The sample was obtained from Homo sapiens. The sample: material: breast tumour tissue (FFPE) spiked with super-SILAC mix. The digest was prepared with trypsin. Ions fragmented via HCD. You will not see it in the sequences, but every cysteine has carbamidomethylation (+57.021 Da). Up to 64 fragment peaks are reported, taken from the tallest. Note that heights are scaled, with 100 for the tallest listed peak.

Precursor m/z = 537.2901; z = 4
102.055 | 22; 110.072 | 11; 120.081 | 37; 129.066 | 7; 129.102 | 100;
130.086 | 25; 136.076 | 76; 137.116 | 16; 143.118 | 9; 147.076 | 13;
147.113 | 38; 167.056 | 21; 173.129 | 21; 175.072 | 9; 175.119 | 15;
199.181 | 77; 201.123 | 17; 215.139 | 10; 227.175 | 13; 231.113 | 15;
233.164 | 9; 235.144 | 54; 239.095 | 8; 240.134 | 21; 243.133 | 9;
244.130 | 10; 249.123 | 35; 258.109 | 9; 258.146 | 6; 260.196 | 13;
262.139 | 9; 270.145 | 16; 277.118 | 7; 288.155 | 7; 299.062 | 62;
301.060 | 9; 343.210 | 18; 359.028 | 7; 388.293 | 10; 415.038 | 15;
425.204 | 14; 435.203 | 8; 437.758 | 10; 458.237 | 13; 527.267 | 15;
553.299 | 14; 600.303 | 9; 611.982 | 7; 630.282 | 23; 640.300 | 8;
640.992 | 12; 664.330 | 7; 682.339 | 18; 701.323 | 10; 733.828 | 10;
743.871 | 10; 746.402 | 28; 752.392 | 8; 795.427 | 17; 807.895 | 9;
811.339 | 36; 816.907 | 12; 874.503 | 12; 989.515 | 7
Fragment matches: 147.113 y1; 260.196 y2; 388.293 y3; 746.402 y7; 874.503 y8; 437.758 y8^2+; 989.515 y9; 752.392 y13^2+; 816.907 y14^2+; 227.175 b2; 129.102 y1-H2O; 130.086 y1-NH3; 743.871 y13-NH3^2+; 807.895 y14-H2O^2+; 199.181 a2; 270.145 ISS-H2O internal; 288.155 ISS internal; 102.055 Imm-E
First choice: IISSIEQKEEN[+0.9840]KGGEDKLK - 0.75; or IISSIEQ[+0.9840]KEENKGGEDKLK - 0.25
Source protein: 14-3-3 protein epsilon (YWHAE, P62258) | Observed mass: 2145.131 Da